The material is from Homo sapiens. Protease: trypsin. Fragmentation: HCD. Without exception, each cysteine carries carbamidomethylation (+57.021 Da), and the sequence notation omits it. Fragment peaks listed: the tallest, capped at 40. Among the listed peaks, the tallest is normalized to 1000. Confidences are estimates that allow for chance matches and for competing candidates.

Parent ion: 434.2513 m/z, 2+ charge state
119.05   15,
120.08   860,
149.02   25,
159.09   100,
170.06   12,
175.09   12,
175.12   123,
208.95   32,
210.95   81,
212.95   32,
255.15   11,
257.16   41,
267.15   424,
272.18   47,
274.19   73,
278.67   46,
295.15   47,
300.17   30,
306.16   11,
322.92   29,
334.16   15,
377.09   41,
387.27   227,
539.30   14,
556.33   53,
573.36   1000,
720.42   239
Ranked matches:
* FFWIVR [confident]
Modified residues: none
Molecular formula: C46H62N10O7
Calculated mass: 866.4803 Da
Intensity explained: 92%
Bond coverage: 5 of 5
Taxon: Homo sapiens
Observed mass: 866.488 Da
Interpreted peaks: 120.08: imm. F, 159.09: imm. W, 175.12: y1, 257.16: y2-NH3, 267.15: a2, 272.18: int(WI-CO), 274.19: y2, 278.67: y4-NH3^2, 295.15: b2, 300.17: int(WI), 306.16: int(FW-CO), 334.16: int(FW), 387.27: y3, 556.33: y4-NH3, 573.36: y4, 720.42: y5